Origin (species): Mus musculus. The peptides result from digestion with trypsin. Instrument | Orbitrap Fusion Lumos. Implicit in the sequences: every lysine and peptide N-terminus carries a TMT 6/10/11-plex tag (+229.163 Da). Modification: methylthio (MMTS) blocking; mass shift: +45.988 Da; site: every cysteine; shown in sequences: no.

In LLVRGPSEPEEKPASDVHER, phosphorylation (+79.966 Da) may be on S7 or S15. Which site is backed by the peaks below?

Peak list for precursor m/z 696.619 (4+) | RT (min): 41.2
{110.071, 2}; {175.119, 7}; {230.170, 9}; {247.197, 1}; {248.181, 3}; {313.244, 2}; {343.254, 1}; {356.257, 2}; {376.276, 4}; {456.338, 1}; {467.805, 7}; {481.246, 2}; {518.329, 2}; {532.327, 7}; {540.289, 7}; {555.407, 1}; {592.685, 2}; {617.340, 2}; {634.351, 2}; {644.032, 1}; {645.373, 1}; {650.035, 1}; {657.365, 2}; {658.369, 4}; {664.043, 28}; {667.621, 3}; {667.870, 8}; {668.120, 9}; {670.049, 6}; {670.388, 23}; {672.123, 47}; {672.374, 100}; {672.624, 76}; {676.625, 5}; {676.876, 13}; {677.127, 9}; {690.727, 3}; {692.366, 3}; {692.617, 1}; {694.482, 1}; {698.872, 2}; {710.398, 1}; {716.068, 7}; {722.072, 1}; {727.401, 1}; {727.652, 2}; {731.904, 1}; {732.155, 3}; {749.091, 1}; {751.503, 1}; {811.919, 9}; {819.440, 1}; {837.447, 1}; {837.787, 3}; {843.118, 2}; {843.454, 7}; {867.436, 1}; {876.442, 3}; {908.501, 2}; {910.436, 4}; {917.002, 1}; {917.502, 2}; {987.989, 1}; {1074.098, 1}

S7 is the modified position, so the peptide reads LLVRGPS[Phospho]EPEEKPASDVHER. Ion(s) y12²⁺ at 811.919, y13²⁺ at 876.442 and y8 at 910.436: match for S7, no match for S15.

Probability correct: 99%
Identified fragments: imm. H (110.071), y1 (175.119), tag ion (230.170), b1 (343.254), b4²⁺ (356.257), b2 (456.338), b7-H3PO4²⁺ (467.805), b8-H3PO4²⁺ (532.327), y4 (540.289), b3 (555.407), y9²⁺ (634.351), b10-H3PO4²⁺ (645.373), precursor-H3PO4⁴⁺ (672.123), precursor-H3PO4⁴⁺+i (672.374), precursor-H3PO4⁴⁺+2i (672.624), precursor-NH3⁴⁺ (692.366), precursor-NH3⁴⁺+i (692.617), b4-NH3 (694.482), y10²⁺ (698.872), b5-NH3 (751.503), y12²⁺ (811.919), y13-H2O²⁺ (867.436), y13²⁺ (876.442), y8 (910.436), y16-H3PO4²⁺ (987.989)